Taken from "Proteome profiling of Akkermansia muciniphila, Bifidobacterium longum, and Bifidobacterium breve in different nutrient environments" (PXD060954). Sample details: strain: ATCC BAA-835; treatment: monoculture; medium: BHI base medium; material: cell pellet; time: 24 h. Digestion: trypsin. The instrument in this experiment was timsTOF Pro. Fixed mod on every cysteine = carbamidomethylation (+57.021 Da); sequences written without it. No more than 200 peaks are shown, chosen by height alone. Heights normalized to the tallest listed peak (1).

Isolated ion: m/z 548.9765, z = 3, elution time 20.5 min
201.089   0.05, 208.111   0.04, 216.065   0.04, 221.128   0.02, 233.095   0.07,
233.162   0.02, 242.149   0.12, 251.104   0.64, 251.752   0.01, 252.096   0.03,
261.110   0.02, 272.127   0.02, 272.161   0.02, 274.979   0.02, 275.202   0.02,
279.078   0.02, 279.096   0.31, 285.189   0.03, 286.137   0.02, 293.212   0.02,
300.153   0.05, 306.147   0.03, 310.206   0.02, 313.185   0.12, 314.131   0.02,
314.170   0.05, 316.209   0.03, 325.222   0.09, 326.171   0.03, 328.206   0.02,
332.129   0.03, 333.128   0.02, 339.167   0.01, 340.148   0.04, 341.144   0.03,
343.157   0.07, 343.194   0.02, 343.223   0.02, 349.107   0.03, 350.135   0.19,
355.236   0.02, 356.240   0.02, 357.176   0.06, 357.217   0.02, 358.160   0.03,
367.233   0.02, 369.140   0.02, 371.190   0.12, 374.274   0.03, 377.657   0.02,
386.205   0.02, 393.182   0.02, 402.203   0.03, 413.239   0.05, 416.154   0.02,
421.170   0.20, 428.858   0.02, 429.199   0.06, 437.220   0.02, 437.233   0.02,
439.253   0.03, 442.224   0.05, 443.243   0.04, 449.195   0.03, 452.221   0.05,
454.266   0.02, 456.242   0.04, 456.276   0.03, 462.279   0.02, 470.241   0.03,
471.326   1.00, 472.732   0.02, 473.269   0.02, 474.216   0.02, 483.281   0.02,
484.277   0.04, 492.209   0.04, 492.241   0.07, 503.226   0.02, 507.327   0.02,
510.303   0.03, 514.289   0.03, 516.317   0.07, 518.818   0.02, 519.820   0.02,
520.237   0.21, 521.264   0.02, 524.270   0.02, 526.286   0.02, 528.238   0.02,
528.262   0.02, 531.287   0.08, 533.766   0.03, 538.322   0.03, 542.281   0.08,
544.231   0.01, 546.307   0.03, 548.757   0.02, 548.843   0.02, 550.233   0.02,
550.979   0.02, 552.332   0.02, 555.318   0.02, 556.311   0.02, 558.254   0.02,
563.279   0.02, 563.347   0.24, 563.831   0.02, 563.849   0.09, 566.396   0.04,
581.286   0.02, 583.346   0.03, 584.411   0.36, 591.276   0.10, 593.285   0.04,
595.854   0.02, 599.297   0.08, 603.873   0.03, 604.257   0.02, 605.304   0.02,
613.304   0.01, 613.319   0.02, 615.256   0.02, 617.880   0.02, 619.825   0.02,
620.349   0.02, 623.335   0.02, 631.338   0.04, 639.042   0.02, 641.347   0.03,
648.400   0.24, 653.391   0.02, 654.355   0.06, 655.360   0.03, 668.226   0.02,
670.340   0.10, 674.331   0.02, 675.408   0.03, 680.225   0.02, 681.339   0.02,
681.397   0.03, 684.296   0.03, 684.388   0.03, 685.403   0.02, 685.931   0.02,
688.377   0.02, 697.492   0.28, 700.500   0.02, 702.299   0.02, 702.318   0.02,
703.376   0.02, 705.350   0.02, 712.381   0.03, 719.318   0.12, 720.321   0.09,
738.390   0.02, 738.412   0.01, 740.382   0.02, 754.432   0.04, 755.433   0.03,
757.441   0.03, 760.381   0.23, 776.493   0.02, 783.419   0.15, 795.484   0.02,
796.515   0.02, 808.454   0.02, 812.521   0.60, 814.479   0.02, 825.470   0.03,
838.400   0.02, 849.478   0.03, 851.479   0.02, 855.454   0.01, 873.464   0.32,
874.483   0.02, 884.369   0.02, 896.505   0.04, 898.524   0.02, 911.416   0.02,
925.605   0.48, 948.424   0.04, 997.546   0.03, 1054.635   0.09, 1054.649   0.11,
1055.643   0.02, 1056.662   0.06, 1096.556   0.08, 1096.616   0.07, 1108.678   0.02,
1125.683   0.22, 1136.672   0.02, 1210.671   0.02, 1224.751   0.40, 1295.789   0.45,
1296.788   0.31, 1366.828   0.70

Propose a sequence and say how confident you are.
DYAAVAELDIIPVKK, 99%

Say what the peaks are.
242.149 = int(AAV) | 251.104 = a2 | 275.202 = y2 | 279.096 = b2 | 300.153 = int(VAE) | 313.185 = int(AAVA) | 314.170 = int(AEL) | 325.222 = int(PVK) | 340.148 = int(ELD-H2O) | 350.135 = b3 | 358.160 = int(ELD) | 371.190 = int(AVAE) | 374.274 = y3 | 413.239 = int(VAEL) | 421.170 = b4 | 429.199 = int(AELD) | 439.253 = int(DIIP) | 471.326 = y4 | 492.241 = a5 | 518.818 = y9-H2O++ | 520.237 = b5 | 563.279 = a6 | 563.347 = y10++ | 563.849 = y10++ isotope | 584.411 = y5 | 591.276 = b6 | 603.873 = y11-H2O++ | 648.400 = y12++ | 675.408 = y13-NH3++ | 697.492 = y6 | 702.299 = b7-H2O | 795.484 = y7-NH3 | 812.521 = y7 | 925.605 = y8 | 948.424 = b9 | 1054.649 = y9 | 1125.683 = y10 | 1224.751 = y11 | 1295.789 = y12 | 1296.788 = y12 isotope | 1366.828 = y13

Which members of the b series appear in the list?
b2, b3, b4, b5, b6 and b9.